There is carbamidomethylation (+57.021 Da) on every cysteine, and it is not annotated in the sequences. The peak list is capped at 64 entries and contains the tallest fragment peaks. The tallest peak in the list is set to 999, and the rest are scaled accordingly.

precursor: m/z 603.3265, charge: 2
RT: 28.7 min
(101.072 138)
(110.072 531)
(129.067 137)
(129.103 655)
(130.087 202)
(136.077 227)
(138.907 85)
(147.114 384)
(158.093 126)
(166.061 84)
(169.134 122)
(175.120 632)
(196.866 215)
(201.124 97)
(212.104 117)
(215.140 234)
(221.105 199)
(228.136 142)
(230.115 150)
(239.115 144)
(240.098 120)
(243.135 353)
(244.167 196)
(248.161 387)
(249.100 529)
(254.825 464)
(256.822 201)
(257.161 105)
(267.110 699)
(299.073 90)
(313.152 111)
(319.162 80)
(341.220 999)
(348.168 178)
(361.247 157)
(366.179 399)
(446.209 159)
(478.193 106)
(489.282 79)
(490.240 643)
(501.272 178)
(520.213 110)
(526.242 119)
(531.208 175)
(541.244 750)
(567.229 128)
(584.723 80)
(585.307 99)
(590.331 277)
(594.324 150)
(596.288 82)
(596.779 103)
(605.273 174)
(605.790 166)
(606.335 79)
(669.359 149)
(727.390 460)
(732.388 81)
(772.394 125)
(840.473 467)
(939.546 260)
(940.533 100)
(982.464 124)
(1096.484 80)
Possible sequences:
#1 EHVLHTSINR - confident
Molecular formula: C51H84N18O16 | Theoretical neutral mass: 1204.6313 Da | Matched intensity: 32% | Bonds covered: 6 of 9 | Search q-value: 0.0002 | Taxon: Candida albicans | Precursor neutral mass: 1204.638 Da
Peak labels:
175.12 y1
489.28 y4
590.33 y5
727.39 y6
840.47 y7
939.55 y8
267.11 b2
366.18 b3
158.09 y1-NH3
249.10 b2-H2O
348.17 b3-H2O
239.12 a2
594.32 prec-H2O 2+
110.07 imm(H)

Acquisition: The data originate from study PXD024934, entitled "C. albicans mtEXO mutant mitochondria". The biological material was derived from Candida albicans. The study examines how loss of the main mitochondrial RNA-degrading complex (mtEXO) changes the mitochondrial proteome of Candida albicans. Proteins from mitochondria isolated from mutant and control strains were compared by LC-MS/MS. Recorded for this sample: material: isolated mitochondria; extract: FASP trypsin digest. Protease for the digest: trypsin. Fragmentation was carried out by HCD, with LTQ Orbitrap Elite as the instrument.